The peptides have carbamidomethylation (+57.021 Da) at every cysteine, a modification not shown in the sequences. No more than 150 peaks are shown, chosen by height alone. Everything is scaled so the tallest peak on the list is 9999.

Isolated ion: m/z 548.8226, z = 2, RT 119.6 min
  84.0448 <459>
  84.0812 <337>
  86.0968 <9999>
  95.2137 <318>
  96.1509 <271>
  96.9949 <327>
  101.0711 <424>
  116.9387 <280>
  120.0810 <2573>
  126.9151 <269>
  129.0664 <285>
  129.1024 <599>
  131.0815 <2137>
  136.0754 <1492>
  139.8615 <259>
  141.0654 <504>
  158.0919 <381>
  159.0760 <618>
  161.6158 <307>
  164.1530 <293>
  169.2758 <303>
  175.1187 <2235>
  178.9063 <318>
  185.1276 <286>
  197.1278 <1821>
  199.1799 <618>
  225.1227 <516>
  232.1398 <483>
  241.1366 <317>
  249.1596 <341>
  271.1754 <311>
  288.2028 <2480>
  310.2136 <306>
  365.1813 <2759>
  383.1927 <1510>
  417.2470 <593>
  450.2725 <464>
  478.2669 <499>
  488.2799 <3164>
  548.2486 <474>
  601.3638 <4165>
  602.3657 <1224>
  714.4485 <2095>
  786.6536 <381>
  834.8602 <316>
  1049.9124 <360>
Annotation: {"84.0448": "a(1)", "86.0968": "imm. L/I", "101.0711": "imm. Q", "131.0815": "int. GT-CO", "141.0654": "int. GT-H2O", "158.0919": "y(1)-NH3", "159.0760": "int. GT", "175.1187": "y(1)", "185.1276": "int. LA", "197.1278": "a(2)", "225.1227": "b(2)", "271.1754": "y(2)-NH3", "288.2028": "y(2)", "365.1813": "b(4)-H2O", "383.1927": "b(4)", "417.2470": "y(3)", "478.2669": "b(5)-H2O", "488.2799": "y(4)", "601.3638": "y(5)", "602.3657": "y(5) 13C", "714.4485": "y(6)"}
First choice: (-17.03)-QIGTLLAELR
Confidence: 0.99
Alternative assignments: -
PTMs: cyclisation to pyroglutamate on the N-terminus
Chemical formula: C49H85N13O15
Mass error: +1.7 ppm
Protein's organism: Homo sapiens
Order not shown by the fragments: Q1-I2, G3-T4

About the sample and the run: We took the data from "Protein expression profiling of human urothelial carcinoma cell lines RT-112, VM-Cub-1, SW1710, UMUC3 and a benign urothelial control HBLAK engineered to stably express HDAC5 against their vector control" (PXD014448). The sample was sourced from Homo sapiens. Conditions of this sample: strain: UM-UC-3; material: cultured cells; genotype: empty vector control; health: urothelial carcinoma; medium: DMEM GlutaMAX with 10% fetal calf serum. Enzyme used for proteolysis: trypsin. Note that the data were acquired on Q Exactive with HCD fragmentation.